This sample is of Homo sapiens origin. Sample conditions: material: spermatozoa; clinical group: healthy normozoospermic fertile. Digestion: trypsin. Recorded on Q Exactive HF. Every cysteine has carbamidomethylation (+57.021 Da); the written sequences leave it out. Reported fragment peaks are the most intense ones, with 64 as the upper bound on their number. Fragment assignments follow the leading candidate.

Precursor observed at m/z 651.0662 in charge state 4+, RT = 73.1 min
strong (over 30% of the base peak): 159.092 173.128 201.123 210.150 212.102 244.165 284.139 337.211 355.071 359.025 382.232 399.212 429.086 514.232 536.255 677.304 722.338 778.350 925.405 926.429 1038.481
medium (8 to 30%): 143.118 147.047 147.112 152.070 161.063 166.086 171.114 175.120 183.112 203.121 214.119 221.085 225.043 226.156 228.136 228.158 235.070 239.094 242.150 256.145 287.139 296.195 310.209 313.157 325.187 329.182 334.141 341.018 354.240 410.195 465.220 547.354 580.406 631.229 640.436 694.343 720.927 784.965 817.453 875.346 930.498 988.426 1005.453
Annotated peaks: y1 = 175.12; y3 = 399.21; y4 = 514.23; y5 = 677.30; y6 = 778.35; y7 = 925.41; y8 = 1038.48; b5 = 465.22; b6 = 536.26; b7 = 722.34; b8(2+) = 410.20; b9 = 1005.45; b9-NH3 = 988.43; a7 = 694.34; SLQ internal = 329.18; imm W = 159.09
Rank 1: AAQHGAWPWMVSLQIFTYN(+0.98)SHR [very high]
Mods: deamidation on N19; Error: -1.0 ppm; Backbone bonds with an ion: 12 of 21; Protein match: Acrosin (ACR, P10323); Protein positions: 48-69; Species: Homo sapiens; Observed mass: 2600.236 Da